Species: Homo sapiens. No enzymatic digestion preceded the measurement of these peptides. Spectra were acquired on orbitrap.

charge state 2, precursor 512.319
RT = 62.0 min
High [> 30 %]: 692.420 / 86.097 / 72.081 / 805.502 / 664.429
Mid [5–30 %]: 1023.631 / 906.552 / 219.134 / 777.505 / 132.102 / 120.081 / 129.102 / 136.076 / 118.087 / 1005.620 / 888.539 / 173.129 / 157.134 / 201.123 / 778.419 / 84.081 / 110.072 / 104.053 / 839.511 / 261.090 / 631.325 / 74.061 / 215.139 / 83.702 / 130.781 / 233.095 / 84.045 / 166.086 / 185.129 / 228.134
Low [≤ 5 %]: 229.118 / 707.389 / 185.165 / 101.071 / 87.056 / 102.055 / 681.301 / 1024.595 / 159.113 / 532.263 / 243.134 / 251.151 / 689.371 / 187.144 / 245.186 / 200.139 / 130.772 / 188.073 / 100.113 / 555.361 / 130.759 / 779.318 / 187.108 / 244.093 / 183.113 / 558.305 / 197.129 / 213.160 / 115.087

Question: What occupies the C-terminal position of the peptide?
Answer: Valine, V.

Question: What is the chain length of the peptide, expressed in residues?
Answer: Peptide length = 9 residues.

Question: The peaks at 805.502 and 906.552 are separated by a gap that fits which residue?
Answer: Between the peaks lies a gap of 101.050, matching threonine (T), for which the residue mass is 101.048.

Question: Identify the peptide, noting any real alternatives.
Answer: ALTRLHITV
ID confidence: near certain

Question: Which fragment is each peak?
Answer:
imm. V: 72.081
imm. T: 74.061
imm. L/I: 86.097
imm. H: 110.072
y1: 118.087
a2: 157.134
b2: 185.129
int(LT-CO): 187.144
int(LT-H2O): 197.129
y2-H2O: 201.123
int(LT): 215.139
y2: 219.134
int(LH): 251.151
b5: 555.361
a6: 664.429
b6: 692.420
a7: 777.505
b7: 805.502
y7: 839.511
b8-H2O: 888.539
b8: 906.552
prec: 1023.631

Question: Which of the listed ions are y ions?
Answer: y1, y2 and y7.

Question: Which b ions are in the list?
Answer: b2, b5, b6, b7 and b8.